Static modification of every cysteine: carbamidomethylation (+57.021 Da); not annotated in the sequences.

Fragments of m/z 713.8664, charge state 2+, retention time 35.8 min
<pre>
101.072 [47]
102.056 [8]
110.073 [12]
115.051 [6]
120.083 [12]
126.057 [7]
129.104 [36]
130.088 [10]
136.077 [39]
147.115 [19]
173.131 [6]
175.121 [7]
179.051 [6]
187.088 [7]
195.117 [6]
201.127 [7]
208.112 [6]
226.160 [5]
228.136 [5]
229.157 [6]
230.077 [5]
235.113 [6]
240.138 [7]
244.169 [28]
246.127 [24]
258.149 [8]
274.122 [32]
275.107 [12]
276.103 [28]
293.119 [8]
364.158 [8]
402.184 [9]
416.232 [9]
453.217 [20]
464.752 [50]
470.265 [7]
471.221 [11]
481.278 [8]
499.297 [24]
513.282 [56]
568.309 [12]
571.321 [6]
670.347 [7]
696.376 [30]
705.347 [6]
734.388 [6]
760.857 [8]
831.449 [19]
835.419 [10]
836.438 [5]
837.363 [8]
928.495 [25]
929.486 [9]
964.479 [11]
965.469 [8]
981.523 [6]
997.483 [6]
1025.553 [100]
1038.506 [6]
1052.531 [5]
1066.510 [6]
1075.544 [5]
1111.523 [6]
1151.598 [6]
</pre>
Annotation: 175.121: y1 +R, 470.265: y4 +PTP, 571.321: y5 +T, 734.388: y6 +Y, 831.449: y7 +P, 416.232: y7(2+), 928.495: y8 +P, 464.752: y8(2+), 1025.553: y9 +P, 513.282: y9(2+), 670.347: y11(2+) +WQ, 274.122: b2 +SW, 402.184: b3 +Q, 568.309: y10-18(2+), 246.127: a2, 705.347: parent-17(2+), 195.117: int(PP), 101.072: imm(Q), 136.077: imm(Y)
Putative IDs:
  SWQPPPYTPTPR - 99%
Explained intensity: 50% | Source protein: E3 ubiquitin-protein ligase HUWE1 (HUWE1, Q7Z6Z7) | Position in protein: 1114-1125 | Neutral mass: 1425.718 Da

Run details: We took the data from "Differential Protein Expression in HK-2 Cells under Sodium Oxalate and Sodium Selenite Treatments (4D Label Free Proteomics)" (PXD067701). Sample source (organism): Homo sapiens. Conditions of this sample: strain: HK-2; material: cells; treatment: sodium oxalate. Digestion of the proteins employed trypsin. The instrument was Q Exactive, and the fragmentation method was HCD.